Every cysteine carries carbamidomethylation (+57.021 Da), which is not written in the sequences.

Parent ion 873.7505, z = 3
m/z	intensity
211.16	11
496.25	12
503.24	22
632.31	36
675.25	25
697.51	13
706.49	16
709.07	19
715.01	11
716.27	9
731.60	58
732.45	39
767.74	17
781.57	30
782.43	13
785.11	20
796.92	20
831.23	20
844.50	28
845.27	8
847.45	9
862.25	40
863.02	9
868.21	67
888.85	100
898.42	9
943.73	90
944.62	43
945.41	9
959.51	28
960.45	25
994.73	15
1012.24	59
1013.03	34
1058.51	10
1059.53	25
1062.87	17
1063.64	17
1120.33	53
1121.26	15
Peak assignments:
mz,ion
211.16,b2
496.25,b5
503.24,y4
632.31,y5
675.25,y16+++
709.07,y17+++
715.01,y12++
731.60,b12++ or y6
781.57,b13++
785.11,y19+++
831.23,b14++
844.50,y7
862.25,y14++
888.85,b15++
943.73,y15++
959.51,y8
994.73,b17++
1012.24,y16++
1058.51,y9
1062.87,y17++
1120.33,y18++
Candidate sequences:
* IN(-nh3)GLDTHYMYRDVVDIVEACPR: 0.70

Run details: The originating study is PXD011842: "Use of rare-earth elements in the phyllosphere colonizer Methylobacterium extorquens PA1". The specimen is from Methylorubrum extorquens PA1. Sample conditions: strain: PA1; material: bacterial cells. The protease used was trypsin. Precursors were fragmented using HCD; instrument: Orbitrap Fusion. Expect fragment mass errors of up to 0.5 m/z.